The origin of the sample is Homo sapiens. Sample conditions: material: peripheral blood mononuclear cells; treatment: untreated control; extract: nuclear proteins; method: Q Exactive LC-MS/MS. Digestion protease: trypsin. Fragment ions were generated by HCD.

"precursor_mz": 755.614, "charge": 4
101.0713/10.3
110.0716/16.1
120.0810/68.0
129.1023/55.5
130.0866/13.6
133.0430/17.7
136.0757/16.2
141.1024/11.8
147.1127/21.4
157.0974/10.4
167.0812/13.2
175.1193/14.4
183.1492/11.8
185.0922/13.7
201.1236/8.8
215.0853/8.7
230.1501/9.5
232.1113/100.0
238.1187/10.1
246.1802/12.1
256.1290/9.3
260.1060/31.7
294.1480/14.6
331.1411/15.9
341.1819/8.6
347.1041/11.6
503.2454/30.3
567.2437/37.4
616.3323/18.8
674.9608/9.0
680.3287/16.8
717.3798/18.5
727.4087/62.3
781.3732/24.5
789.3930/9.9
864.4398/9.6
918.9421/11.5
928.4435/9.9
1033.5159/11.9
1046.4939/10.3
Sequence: C[+57.0215]VAC[+57.0215]DASKPTHKPIAEAPSAFTLGSEM[+15.9949]K [0.90]
Modified residues: carbamidomethylation on C1, carbamidomethylation on C4 and oxidation on M27 | Elemental formula: C128H207N35O43S3 | Calculated monoisotopic mass: 3018.4249 Da | Explained intensity: 76% | Backbone bonds with an ion: 9 of 27 | Protein match: E3 SUMO-protein ligase RanBP2 (RANBP2, P49792) | Protein's organism: Homo sapiens
Assigned peaks:
* 232.1113 = a2
* 120.0810 = F immonium
* 129.1023 = y1-H2O
* 567.2437 = y5
* 260.1060 = b2
* 503.2454 = y5-CH4SO
* 781.3732 = y7
* 147.1127 = y1
* 616.3323 = y6-CH4SO
* 717.3798 = y7-CH4SO
* 133.0430 = a1
* 680.3287 = y6
* 110.0716 = H immonium
* 331.1411 = b3
* 294.1480 = y2
* 185.0922 = internal-PS
* 130.0866 = y1-NH3
* 167.0812 = internal-PS-H2O
* 347.1041 = internal-AC[+57.0215]D
* 918.9421 = b17^2
* 157.0974 = internal-PS-CO
* 1046.4939 = b20^2
* 238.1187 = internal-APS-H2O
* 928.4435 = y8
* 864.4398 = y8-CH4SO
* 230.1501 = y2-CH4SO
* 256.1290 = internal-APS